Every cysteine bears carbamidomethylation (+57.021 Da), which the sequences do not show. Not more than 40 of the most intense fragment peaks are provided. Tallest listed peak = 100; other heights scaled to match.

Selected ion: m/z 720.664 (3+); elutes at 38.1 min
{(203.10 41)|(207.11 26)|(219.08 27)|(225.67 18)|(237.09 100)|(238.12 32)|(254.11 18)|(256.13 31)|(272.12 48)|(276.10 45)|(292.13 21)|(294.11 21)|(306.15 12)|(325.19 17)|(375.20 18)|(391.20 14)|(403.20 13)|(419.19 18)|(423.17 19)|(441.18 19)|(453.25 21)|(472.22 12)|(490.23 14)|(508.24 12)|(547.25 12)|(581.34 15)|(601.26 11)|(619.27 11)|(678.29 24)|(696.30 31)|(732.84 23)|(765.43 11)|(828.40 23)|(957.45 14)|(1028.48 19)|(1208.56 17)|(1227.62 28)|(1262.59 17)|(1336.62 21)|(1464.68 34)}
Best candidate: TTSFAESCKPVQQPSAFGSM
Reliability: very likely
Runners-up: none in contention
PTMs: only the fixed ones; Chemical formula: C92H142N24O32S2; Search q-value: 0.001; From protein: Glycogen synthase kinase-3 beta (GSK3B, P49841); Protein positions: 7-26; Precursor neutral mass: 2158.970 Da; Peptide ends: one end was not made by the enzyme; Residues the ladder does not order: S3-A5, E6-V11, P14-A16, S19-M20
Interpreted peaks: 237.09 -> y2, 294.11 -> y3, 441.18 -> y4, 696.30 -> y7, 203.10 -> b2, 508.24 -> b5, 1208.56 -> b11, 1336.62 -> b12, 1464.68 -> b13, 732.84 -> b13++, 219.08 -> y2-H2O, 276.10 -> y3-H2O, 423.17 -> y4-H2O, 678.29 -> y7-H2O, 272.12 -> b3-H2O, 419.19 -> b4-H2O, 490.23 -> b5-H2O, 619.27 -> b6-H2O, 238.12 -> internal PSA-H2O, 256.13 -> internal PSA, 292.13 -> internal FGS, 306.15 -> internal SFA, 325.19 -> internal PVQ, 403.20 -> internal PSAF, 453.25 -> internal PVQQ, 547.25 -> internal PSAFGS

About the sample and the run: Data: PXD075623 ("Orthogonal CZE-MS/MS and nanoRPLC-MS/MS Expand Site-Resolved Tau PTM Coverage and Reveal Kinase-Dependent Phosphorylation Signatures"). The sample originates from Homo sapiens. Experimental condition: material: recombinant tau protein; treatment: GSK3β in vitro phosphorylation; tau isoform: 0N3R. Digestion enzyme: trypsin. The instrument in this experiment was Orbitrap Exploris 480; ions were fragmented by HCD.